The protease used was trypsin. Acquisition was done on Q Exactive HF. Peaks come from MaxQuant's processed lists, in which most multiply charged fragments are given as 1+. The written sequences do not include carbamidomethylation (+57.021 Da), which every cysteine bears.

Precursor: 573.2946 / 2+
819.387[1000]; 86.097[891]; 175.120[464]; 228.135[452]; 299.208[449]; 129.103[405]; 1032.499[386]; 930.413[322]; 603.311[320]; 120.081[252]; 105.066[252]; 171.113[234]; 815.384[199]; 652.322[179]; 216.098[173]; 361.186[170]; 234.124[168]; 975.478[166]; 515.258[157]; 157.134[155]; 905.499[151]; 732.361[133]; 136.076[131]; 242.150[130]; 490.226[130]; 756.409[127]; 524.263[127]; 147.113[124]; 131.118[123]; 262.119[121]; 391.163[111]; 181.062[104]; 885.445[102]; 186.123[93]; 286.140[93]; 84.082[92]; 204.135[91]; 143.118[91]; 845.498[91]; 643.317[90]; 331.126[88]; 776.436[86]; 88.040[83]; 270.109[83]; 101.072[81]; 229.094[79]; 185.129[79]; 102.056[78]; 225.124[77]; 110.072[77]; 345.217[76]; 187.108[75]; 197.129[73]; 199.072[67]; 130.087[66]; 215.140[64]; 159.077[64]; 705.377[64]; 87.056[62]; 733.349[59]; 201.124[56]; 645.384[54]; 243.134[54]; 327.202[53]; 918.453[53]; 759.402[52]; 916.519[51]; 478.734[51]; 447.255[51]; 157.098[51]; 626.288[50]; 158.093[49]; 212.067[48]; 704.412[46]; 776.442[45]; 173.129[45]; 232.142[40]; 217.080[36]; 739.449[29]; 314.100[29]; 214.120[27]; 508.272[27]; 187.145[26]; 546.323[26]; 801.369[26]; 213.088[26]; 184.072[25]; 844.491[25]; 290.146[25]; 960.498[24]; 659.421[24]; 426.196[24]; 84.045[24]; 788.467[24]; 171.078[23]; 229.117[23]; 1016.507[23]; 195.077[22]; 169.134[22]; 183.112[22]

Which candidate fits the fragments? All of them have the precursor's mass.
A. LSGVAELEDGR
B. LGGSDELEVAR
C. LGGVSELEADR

C, sequence LGGVSELEADR.

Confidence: 99%
Assigned peaks:
y1 175.120
y2 290.146
y3 361.186
y4 490.226
y5 603.311
y6 732.361
y7 819.387
y8 918.453
y9 975.478
y10 1032.499
b2 171.113
b3 228.135
b4 327.202
y1-NH3 158.093
y7-H2O 801.369
a2 143.118
a4 299.208
internal GGV 214.120
Imm-E-H2O 84.045
Imm-L/I 86.097
Imm-D 88.040
Imm-E 102.056